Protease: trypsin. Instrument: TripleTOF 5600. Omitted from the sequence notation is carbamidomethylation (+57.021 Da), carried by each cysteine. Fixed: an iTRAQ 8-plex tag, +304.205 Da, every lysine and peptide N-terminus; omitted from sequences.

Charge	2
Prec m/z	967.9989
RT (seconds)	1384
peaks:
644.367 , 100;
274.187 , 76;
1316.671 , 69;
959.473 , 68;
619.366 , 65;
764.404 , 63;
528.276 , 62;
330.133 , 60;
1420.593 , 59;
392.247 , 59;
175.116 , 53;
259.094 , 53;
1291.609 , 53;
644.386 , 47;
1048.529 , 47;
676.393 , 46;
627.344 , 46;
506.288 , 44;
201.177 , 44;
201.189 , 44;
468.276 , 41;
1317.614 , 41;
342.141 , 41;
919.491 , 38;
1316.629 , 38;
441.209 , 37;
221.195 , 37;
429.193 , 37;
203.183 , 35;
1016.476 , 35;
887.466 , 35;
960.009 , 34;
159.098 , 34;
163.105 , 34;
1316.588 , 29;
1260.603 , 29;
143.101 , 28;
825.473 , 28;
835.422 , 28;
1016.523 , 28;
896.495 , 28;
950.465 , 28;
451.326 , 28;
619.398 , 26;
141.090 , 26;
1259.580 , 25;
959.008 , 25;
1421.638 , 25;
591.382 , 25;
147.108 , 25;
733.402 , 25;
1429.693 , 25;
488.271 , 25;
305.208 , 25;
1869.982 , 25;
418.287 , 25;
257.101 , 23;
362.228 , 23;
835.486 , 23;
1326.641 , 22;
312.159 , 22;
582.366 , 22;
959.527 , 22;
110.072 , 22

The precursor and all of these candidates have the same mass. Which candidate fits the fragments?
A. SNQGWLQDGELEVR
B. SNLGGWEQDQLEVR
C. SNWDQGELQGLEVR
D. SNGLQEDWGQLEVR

Pick B, SNLGGWEQDQLEVR. b and y ions matched: 5 for A, 15 for B, 5 for C and 11 for D.

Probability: 99%
Ion assignments: 644.367 -> y5+, 274.187 -> y2+, 959.473 -> precursor-NH3++, 619.366 -> b3+, 392.247 -> b1+, 175.116 -> y1+, 1291.609 -> b9+, 1048.529 -> b7+, 676.393 -> b4+, 627.344 -> y5-NH3+, 506.288 -> b2+, 919.491 -> b6+, 1316.629 -> y11+, 1016.476 -> y8+, 887.466 -> y7+, 1259.580 -> y10+, 959.008 -> precursor-H2O++, 591.382 -> a3+, 733.402 -> b5+, 1429.693 -> y12+, 488.271 -> b2-H2O+, 305.208 -> tag ion